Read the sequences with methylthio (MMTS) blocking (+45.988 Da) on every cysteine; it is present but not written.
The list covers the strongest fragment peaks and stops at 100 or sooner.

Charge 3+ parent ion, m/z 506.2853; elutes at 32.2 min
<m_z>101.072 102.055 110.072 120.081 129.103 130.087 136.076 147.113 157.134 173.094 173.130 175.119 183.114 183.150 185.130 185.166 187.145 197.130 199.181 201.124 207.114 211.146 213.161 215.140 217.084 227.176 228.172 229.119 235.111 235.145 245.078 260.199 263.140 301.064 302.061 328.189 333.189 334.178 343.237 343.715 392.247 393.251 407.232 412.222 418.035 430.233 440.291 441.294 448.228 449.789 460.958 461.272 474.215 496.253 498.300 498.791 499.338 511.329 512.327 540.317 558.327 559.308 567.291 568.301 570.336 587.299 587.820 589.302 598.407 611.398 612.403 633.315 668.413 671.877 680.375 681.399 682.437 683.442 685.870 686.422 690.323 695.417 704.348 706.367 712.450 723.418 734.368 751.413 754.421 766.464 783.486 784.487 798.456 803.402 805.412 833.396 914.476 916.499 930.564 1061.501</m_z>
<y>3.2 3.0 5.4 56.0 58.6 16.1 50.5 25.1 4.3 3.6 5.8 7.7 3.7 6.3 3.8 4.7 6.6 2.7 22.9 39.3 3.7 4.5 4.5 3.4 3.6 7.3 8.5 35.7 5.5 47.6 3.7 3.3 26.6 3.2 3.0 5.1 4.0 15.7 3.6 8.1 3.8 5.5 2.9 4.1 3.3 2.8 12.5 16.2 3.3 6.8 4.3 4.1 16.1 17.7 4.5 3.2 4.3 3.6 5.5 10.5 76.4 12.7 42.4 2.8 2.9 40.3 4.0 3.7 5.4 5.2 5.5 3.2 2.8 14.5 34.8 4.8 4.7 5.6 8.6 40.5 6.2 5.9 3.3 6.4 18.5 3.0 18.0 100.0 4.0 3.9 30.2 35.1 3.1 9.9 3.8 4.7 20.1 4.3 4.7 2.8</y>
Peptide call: REMGLFANVRPVK (99%)
Molecular formula: C67H113N21O17S
Error: -0.2 ppm
Bonds covered: 8 of 12
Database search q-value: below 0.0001
Protein: Homoisocitrate dehydrogenase, mitochondrial (LYS12, P40495)
Protein positions: 115-127
Neutral mass: 1515.834 Da
Order not shown by the fragments: R1-G4, P11-V12
Matched peaks: 102.055: imm(E), 120.081: imm(F), 129.103: y1-H2O, 130.087: y1-NH3, 147.113: y1, 228.172: y2-H2O, 343.237: y3, 392.247: y7²⁺, 474.215: b4, 499.338: y4, 559.308: a5, 587.299: b5, 587.820: b10²⁺, 598.407: y5, 671.877: y12-H2O²⁺, 685.870: b12²⁺, 695.417: y6-NH3, 712.450: y6, 734.368: b6, 766.464: y7-NH3, 783.486: y7, 805.412: b7, 930.564: y8
Probable second peptide in the scan: VYALAYASR, charge 2, m/z 507.27; its peaks: 175.119: y1, 263.140: b2, 333.189: y3, 334.178: b3, 496.253: y4, 567.291: y5, 680.375: y6, 751.413: y7, 914.476: y8

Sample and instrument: Source species: Saccharomyces cerevisiae. Recorded for this sample: material: mitochondria; method: Orbitrap Exploris 480, DDA positive mode. The protease here was trypsin.